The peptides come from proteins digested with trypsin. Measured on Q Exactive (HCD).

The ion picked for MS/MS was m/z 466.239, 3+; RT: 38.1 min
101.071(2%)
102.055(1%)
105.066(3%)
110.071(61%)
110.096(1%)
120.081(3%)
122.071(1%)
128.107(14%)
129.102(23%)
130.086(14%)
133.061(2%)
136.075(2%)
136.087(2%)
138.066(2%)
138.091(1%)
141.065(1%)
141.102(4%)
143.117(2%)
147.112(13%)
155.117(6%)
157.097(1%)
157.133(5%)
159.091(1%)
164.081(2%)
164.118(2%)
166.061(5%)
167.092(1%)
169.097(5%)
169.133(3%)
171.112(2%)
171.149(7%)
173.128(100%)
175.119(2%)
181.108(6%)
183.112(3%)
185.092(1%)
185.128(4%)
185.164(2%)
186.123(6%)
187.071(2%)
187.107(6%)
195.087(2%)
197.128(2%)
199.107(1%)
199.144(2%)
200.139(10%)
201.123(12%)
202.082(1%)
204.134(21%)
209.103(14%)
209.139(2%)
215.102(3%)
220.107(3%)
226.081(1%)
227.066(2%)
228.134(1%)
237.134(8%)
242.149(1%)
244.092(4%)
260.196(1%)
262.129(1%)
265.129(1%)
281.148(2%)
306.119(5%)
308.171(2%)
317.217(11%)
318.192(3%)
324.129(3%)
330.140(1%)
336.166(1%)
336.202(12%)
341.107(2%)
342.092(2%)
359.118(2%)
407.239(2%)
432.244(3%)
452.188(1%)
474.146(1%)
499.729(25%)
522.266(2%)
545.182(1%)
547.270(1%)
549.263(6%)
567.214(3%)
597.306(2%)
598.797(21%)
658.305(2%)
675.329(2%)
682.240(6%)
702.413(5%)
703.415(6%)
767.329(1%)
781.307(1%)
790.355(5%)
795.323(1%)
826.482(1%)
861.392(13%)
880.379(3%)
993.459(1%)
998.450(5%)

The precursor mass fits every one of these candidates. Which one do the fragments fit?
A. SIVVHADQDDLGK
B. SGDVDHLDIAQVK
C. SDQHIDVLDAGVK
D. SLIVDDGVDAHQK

A: SIVVHADQDDLGK. How many b and y ions does each candidate match? 13 for A, 2 for B, 1 for C and 4 for D.

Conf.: 99%
Assigned peaks: 101.071 -> Imm-Q, 110.071 -> Imm-H, 129.102 -> y1-H2O, 130.086 -> y1-NH3, 143.117 -> int. LG-CO, 147.112 -> y1, 171.112 -> int. LG, 171.149 -> int. VV-CO, 173.128 -> a2, 181.108 -> int. HA-CO, 183.112 -> b2-H2O, 186.123 -> y2-H2O, 187.071 -> int. AD, 187.107 -> y2-NH3, 199.144 -> int. VV, 201.123 -> b2, 204.134 -> y2, 209.103 -> int. HA, 209.139 -> int. VH-CO, 237.134 -> int. VH, 244.092 -> int. DQ, 308.171 -> int. VHA, 317.217 -> y3, 324.129 -> int. HAD, 336.202 -> int. VVH, 359.118 -> int. DQD, 407.239 -> int. VVHA, 432.244 -> y4, 452.188 -> int. HADQ, 474.146 -> int. DQDD, 499.729 -> y9++, 547.270 -> y5, 549.263 -> y10++, 598.797 -> y11++, 658.305 -> y6-NH3, 675.329 -> y6, 790.355 -> y7, 861.392 -> y8, 998.450 -> y9